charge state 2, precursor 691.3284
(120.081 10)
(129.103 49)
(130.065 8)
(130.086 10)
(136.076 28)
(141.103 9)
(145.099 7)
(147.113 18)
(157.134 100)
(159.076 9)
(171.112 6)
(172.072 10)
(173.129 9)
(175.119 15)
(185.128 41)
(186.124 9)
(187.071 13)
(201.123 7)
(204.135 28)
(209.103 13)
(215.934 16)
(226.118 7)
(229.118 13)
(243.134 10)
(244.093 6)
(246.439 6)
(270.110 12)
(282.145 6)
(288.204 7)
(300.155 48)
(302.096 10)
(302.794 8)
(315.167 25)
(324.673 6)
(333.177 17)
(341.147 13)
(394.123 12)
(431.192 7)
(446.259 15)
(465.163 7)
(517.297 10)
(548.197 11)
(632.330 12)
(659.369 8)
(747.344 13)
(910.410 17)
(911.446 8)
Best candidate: ALDATYDDALEGK (confidence 99%)
Modifications: none | Mass error: +1.0 ppm | Protein: Methyltransferase psoC (psoC, Q4WB00) | Location: 22-34 | Residues the ladder does not order: A1-L2, A4-T5
Fragment assignments: 129.10 y1-H2O | 130.09 y1-NH3 | 136.08 Y immonium | 147.11 y1 | 157.13 a2 | 159.08 int(DA-CO) | 185.13 b2 | 186.12 y2-H2O | 187.07 int(DA) | 201.12 int(LD-CO) | 204.14 y2 | 229.12 int(LD) | 243.13 int(LE) | 282.15 b3-H2O | 300.16 b3 | 302.10 int(DDA) | 315.17 y3-H2O | 333.18 y3 | 394.12 int(YDD) | 446.26 y4 | 465.16 int(YDDA) | 517.30 y5 | 632.33 y6 | 747.34 y7 | 910.41 y8

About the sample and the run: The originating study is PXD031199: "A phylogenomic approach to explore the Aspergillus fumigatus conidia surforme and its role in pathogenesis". The sample: material: conidial surface peptides (trypsin shaving); medium: potato dextrose agar. Protease used: trypsin. Instrument = Q Exactive HF.